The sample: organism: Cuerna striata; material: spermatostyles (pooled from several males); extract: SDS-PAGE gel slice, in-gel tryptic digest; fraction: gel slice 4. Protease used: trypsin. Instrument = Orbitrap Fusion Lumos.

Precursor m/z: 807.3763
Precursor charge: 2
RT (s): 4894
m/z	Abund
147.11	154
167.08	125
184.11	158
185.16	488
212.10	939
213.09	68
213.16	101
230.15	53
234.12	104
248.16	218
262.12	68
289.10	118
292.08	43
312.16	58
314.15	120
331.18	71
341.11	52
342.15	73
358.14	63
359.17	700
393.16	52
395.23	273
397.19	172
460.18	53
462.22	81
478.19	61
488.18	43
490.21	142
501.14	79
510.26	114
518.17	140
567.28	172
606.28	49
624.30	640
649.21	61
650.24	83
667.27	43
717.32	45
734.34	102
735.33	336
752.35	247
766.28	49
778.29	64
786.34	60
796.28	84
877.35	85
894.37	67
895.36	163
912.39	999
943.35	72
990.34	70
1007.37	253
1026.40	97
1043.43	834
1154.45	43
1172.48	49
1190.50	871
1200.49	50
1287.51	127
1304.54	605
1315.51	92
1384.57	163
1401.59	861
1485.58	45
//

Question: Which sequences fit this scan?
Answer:
1. VIPNFMC(cam)QGGDFTK (0.99)

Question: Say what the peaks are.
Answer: 147.11 y1, 248.16 y2, 395.23 y3, 510.26 y4, 567.28 y5, 624.30 y6, 752.35 y7, 912.39 y8, 1043.43 y9, 1190.50 y10, 1304.54 y11, 1401.59 y12, 213.16 b2, 230.15 y2-H2O, 734.34 y7-H2O, 735.33 y7-NH3, 894.37 y8-H2O, 895.36 y8-NH3, 1026.40 y9-NH3, 1172.48 y10-H2O, 1287.51 y11-NH3, 1384.57 y12-NH3, 185.16 a2, 184.11 PN-CO internal, 212.10 PN internal, 234.12 NF-CO internal, 262.12 NF internal, 289.10 C(cam)Q internal, 292.08 MC(cam) internal, 358.14 QGGD internal, 359.17 PNF internal, 393.16 NFM internal, 490.21 PNFM internal, 650.24 PNFMC(cam) internal

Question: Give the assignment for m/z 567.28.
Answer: m/z 567.28: y5, the last 5 residues (GDFTK), charge 1+.

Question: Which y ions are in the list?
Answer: y1, y2, y3, y4, y5, y6, y7, y8, y9, y10, y11 and y12.

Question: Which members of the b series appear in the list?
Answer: b2.

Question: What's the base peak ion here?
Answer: The signal at m/z 912.39 is annotated y8: the last 8 residues (CQGGDFTK), charge 1+.